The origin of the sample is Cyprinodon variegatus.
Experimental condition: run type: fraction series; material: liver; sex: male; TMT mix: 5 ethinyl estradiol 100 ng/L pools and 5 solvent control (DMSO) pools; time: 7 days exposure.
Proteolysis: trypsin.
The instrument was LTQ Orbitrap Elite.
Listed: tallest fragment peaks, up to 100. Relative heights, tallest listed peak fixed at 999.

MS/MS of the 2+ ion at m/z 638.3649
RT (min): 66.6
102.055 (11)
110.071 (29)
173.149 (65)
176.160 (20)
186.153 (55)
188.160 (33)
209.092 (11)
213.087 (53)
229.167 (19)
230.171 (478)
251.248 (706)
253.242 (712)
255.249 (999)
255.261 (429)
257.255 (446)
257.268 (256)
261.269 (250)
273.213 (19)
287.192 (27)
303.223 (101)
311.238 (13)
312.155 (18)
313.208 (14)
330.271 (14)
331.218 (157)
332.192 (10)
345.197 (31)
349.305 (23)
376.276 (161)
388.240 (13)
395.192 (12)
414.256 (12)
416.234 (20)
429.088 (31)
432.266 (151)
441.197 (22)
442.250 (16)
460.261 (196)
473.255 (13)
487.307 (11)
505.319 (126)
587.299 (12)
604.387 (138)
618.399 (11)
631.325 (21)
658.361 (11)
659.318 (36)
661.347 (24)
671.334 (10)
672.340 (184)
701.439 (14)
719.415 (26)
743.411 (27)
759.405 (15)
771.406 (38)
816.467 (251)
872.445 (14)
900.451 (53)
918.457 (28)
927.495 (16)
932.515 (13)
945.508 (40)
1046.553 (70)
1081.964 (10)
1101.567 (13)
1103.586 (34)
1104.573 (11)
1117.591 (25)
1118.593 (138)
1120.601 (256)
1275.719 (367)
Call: [+229.1629]-TEPDVEK[+229.1629]
Conf.: 99%
PTMs: a TMT 6/10/11-plex tag on the N-terminus and a TMT 6/10/11-plex tag on K7 | Elemental formula: C50[13C]8H96N10[15N]2O19 | From protein: NADH dehydrogenase [ubiquinone] 1 alpha subcomplex subunit 5 (A0A3Q2D9L7) | Protein's organism: Cyprinodon variegatus
Explained peaks:
- 230.17: whole tag
- 1275.72: precursor+
- 816.47: y5+
- 460.26: b2+
- 672.34: b4+
- 376.28: y1+
- 331.22: b1+
- 432.27: a2+
- 604.39: y3+
- 505.32: y2+
- 303.22: a1+
- 900.45: b6+
- 945.51: y6+
- 771.41: b5+
- 743.41: a5+
- 719.42: y4+
- 441.20: internal EPDV
- 312.16: internal PDV
- 442.25: b2-H2O+
- 927.50: y6-H2O+
- 473.26: y6++
- 102.06: immonium E
- 487.31: y2-H2O+